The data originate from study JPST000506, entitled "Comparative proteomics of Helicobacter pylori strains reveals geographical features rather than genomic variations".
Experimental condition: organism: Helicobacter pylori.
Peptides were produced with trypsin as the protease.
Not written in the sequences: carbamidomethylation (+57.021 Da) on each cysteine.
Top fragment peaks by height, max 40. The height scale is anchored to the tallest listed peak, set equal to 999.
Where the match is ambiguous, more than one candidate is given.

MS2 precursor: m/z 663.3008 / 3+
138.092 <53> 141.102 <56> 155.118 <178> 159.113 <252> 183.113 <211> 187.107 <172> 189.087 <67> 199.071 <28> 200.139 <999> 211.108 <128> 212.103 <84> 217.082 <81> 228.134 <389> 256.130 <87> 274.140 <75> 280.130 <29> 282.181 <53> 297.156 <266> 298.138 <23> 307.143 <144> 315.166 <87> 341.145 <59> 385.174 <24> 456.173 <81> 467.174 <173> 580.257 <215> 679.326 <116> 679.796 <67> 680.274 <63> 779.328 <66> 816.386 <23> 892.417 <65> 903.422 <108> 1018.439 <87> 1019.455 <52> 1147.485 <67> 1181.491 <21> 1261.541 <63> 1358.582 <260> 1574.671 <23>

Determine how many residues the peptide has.
Its length is 17 residues.

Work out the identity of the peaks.
y2 (307.14), y3 (467.17), y4 (580.26), y5 (679.33), y6 (816.39), y7 (903.42), y8 (1018.44), y9 (1147.49), y10 (1261.54), y11 (1358.58), y11^2+ (679.80), y13 (1574.67), b2 (228.13), b3 (315.17), b2-NH3 (211.11), b3-H2O (297.16), b3-NH3 (298.14), a2 (200.14), SV-CO internal (159.11), SV internal (187.11), SE-CO internal (189.09), SE-H2O internal (199.07), PN internal (212.10), SE internal (217.08), SVS-H2O internal (256.13), SVS internal (274.14), EPN internal (341.15), PNED internal (456.17)

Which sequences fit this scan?
NLSVSEPNEDSHVLCCK
Probability: 99%